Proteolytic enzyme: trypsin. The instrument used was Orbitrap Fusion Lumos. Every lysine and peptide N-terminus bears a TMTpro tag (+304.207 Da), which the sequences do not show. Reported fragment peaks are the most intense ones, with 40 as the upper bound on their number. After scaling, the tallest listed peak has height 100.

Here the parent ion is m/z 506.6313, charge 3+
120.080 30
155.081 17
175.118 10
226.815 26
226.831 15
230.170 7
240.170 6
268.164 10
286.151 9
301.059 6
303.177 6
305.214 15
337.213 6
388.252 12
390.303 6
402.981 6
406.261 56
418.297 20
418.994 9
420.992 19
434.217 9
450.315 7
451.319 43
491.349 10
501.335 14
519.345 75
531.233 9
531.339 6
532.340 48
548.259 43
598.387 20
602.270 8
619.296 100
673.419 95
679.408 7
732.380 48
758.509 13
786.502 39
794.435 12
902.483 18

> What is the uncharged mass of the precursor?
In daltons, 1516.872, from (m/z − 1.00728) × 3.

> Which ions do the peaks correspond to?
ion	m/z
int(PG)	155.081
y1	175.118
int(IPG)	268.164
y2-NH3	286.151
y2	303.177
cleaved tag	305.214
b1	406.261
y3	434.217
a2	491.349
b2-H2O	501.335
b2	519.345
y4-NH3	531.233
y4	548.259
b3-H2O	598.387
y5-NH3	602.270
y5	619.296
b4	673.419
y6	732.380
a5	758.509
b5	786.502
y8	902.483

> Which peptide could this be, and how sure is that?
TIPGLIANMQR [99%]